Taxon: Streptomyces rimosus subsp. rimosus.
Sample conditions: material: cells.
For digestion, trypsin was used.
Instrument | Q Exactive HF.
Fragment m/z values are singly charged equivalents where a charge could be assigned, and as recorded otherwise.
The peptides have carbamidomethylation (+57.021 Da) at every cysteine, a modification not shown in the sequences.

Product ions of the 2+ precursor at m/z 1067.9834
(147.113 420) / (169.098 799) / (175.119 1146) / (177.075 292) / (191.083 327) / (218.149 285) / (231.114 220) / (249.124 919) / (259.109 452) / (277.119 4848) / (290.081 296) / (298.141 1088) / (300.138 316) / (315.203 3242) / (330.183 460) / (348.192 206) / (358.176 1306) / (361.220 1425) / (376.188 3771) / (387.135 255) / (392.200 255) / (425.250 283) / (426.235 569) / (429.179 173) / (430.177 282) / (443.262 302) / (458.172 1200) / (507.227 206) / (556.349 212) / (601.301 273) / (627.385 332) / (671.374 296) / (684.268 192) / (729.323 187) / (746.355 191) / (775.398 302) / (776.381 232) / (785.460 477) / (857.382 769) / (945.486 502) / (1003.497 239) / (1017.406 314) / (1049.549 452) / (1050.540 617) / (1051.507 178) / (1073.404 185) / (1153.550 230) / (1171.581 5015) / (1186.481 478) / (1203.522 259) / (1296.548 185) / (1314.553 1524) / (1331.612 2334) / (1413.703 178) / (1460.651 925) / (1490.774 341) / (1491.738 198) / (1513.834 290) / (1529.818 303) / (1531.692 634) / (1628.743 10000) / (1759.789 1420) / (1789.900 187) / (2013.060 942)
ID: EFVMPAECPECGTALQPAK
Conf.: confident
Other contenders: nothing close
PTMs: only the fixed ones
Precursor error: -0.5 ppm
Matched intensity: 76%
Protein match: DNA ligase (ligA, A0ABY3YZN0)
Residues: 418-436
Protein's organism: Streptomyces rimosus
Measured neutral mass: 2133.952 Da
Matched peaks: 1628.743 y15 | 1171.581 y11 | 277.119 b2 | 376.188 b3 | 315.203 y3 | 1331.612 y12 | 1759.789 y16 | 358.176 b3-H2O | 458.172 int PAEC | 298.141 int PAE | 1460.651 y13 | 249.124 a2 | 169.098 int PA | 1531.692 y14 | 426.235 y4-NH3 | 945.486 y9 | 785.460 y8 | 259.109 b2-H2O | 147.113 y1 | 627.385 y6 | 300.138 int MPA | 443.262 y4 | 290.081 int EC | 218.149 y2 | 425.250 y4-H2O | 387.135 int ECP | 556.349 y5 | 507.227 b4 | 348.192 a3 | 684.268 int PAECPE | 429.179 int MPAE